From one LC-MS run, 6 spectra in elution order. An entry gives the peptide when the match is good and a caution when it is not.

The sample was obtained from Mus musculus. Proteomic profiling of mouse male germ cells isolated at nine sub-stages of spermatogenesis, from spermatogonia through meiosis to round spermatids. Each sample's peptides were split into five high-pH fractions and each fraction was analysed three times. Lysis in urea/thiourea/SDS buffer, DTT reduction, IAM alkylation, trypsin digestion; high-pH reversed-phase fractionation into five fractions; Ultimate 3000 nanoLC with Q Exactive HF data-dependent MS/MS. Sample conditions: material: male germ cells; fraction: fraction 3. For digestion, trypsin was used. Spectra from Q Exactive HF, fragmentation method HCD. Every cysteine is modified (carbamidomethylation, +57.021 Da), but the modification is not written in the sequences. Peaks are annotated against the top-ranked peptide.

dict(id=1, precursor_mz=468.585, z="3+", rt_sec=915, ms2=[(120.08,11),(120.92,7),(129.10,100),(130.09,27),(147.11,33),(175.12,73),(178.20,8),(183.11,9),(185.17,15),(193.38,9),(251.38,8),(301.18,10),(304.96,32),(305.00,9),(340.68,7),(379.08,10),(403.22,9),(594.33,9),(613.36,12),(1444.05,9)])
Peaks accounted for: no assignments
Best hit: not identified

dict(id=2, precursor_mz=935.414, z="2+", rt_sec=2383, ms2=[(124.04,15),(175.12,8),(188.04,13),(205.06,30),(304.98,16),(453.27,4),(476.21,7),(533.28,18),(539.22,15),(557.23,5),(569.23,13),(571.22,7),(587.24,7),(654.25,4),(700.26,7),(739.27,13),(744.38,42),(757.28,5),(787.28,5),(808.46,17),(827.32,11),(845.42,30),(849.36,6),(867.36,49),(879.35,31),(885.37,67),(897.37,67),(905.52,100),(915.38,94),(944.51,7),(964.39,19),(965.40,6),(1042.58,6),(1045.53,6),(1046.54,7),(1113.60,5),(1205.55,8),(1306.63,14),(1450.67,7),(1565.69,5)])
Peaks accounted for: no assignments
Best hit: unknown

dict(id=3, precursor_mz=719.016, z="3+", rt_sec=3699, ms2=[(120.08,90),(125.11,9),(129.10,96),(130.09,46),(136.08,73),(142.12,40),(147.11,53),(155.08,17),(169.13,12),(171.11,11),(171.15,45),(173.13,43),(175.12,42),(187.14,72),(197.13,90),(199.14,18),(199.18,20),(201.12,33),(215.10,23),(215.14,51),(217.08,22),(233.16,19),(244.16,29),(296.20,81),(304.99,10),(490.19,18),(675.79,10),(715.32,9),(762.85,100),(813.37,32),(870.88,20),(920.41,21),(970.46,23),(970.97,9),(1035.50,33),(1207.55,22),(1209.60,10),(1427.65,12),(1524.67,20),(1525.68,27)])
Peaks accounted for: no assignments
Best hit: none found

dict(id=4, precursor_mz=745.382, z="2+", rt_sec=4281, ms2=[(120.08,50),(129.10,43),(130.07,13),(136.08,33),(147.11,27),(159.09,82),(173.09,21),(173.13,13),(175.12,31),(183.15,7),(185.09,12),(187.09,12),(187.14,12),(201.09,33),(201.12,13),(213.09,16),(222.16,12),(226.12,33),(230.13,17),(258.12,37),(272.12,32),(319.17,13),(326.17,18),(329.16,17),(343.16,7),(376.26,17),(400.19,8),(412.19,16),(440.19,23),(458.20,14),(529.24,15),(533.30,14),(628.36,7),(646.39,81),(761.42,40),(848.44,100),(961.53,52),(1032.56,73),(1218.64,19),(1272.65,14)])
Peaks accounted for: no assignments
Best hit: no peptide assigned

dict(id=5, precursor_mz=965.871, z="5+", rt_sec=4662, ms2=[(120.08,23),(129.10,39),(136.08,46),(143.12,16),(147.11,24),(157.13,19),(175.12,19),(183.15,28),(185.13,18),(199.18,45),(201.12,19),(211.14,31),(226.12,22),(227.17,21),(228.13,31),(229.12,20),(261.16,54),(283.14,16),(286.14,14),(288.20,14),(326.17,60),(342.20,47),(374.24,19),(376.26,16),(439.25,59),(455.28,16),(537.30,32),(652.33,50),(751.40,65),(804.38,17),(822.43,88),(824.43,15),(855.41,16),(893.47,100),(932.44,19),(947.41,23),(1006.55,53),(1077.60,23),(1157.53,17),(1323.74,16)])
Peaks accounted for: no assignments
Best hit: unidentified

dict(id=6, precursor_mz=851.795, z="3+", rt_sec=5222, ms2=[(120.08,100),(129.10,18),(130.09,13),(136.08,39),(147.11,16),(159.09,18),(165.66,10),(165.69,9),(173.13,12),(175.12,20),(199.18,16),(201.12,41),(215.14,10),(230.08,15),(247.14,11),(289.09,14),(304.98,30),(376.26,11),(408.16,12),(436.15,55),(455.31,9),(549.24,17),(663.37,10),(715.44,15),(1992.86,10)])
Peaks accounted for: no assignments
Best hit: not identified